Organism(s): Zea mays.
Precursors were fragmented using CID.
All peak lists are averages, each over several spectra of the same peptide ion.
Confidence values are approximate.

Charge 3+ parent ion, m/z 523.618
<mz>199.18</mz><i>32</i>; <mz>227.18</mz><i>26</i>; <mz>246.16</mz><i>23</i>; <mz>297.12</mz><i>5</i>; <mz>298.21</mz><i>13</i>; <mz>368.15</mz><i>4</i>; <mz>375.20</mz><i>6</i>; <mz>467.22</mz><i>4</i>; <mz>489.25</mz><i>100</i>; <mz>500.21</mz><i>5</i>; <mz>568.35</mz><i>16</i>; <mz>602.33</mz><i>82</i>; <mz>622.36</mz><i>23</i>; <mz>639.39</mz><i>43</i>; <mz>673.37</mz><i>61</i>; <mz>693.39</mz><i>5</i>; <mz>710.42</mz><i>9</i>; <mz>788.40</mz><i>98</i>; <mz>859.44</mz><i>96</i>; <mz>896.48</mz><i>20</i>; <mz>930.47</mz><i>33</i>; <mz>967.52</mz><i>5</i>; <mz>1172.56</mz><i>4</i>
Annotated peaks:
246.16 y2 +AR
375.20 y3 +E
489.25 y4 +N
602.33 y5 +I
673.37 y6 +A
788.40 y7 +D
859.44 y8 +A
930.47 y9 +A
1172.56 y12 +GNA
227.18 b2 +LI
298.21 b3 +A
568.35 b6 +VGN
639.39 b7 +A
710.42 b8 +A
896.48 b10 +AD
967.52 b11 +A
622.36 b7-NH3
693.39 b8-NH3
199.18 a2
Call: LIAVGNAAADAINEAR
Conf.: almost certain
Modified residues: none
Monoisotopic mass: 1567.8318 Da
Residues whose order the peaks leave open: G5-N6, A15-R16